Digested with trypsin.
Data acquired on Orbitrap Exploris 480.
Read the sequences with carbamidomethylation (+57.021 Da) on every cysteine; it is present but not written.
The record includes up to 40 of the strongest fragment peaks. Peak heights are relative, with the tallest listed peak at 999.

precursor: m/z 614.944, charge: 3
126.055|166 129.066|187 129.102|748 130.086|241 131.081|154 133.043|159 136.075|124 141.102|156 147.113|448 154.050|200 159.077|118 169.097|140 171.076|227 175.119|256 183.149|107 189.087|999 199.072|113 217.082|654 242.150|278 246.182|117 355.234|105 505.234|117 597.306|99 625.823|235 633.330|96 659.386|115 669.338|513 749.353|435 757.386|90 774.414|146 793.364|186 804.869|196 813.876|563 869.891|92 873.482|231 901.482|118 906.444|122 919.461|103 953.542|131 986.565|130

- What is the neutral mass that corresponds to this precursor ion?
  Take the m/z, subtract 1.00728, multiply what remains by 3, and you get 1841.810 Da.

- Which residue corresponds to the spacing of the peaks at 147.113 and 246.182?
  The spacing of 99.069 matches valine (V), whose residue mass is 99.068.

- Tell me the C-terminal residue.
  Lysine (K)

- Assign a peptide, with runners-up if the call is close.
  SEECSGLEERYEQVK (99%)

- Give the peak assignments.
  - 129.10: y1-H2O
- 130.09: y1-NH3
- 133.04: immonium C(cam)
- 136.08: immonium Y
- 147.11: y1
- 189.09: a2
- 199.07: b2-H2O
- 217.08: b2
- 246.18: y2
- 597.31: y9²⁺
- 625.82: y10²⁺
- 669.34: y11²⁺
- 749.35: y12²⁺
- 804.87: y13-H2O²⁺
- 813.88: y13²⁺
- 869.89: y14-NH3²⁺
Likely co-fragmented peptide: GALLVDRVEQK/2 at m/z 614.36, with b2 129.07, b3 242.15, b4 355.23, y5 659.39, y6 774.41, y7 873.48, b9 953.54, y8 986.57